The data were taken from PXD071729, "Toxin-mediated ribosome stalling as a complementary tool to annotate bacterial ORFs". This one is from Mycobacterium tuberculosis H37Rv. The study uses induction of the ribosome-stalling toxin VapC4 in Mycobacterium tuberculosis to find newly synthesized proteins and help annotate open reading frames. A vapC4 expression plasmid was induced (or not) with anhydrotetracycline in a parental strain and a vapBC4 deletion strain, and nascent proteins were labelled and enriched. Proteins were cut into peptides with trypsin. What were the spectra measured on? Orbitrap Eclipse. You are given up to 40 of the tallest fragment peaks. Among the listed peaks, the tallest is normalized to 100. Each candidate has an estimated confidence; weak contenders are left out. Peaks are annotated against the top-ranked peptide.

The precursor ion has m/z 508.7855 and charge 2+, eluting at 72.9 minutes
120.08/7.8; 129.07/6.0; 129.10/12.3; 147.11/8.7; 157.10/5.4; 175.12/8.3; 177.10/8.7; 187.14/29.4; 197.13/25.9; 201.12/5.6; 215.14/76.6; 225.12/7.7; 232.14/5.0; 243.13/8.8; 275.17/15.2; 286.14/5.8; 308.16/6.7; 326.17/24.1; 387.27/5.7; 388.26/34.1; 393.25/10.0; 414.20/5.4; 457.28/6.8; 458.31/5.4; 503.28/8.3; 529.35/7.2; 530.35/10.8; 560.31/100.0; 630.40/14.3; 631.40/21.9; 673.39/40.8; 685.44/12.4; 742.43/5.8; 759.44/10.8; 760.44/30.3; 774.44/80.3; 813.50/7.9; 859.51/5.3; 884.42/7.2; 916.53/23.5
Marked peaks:
| m/z | ion |
|---|---|
| 560.31 | y6+ |
| 774.44 | y8+ |
| 215.14 | a2+ |
| 673.39 | y7+ |
| 388.26 | y4+ |
| 326.17 | b3-H2O+ |
| 275.17 | y3+ |
| 129.10 | y1-H2O+ |
| 243.13 | b2+ |
| 147.11 | y1+ |
| 503.28 | y5+ |
| 225.12 | b2-H2O+ |
| 129.07 | internal-GA |
| 286.14 | internal-LGD |
| 201.12 | y2-NH3+ |
Hits: {"EITLGDLGAK": "99%"}
Modifications: none | Calculated mass: 1015.5550 Da | Intensity explained: 60% | Bonds covered: 7 of 9 | Protein: Biotin synthase (bioB, P9WPQ7) | Neutral mass: 1015.556 Da | Residues the ladder does not order: E1-I2, G8-A9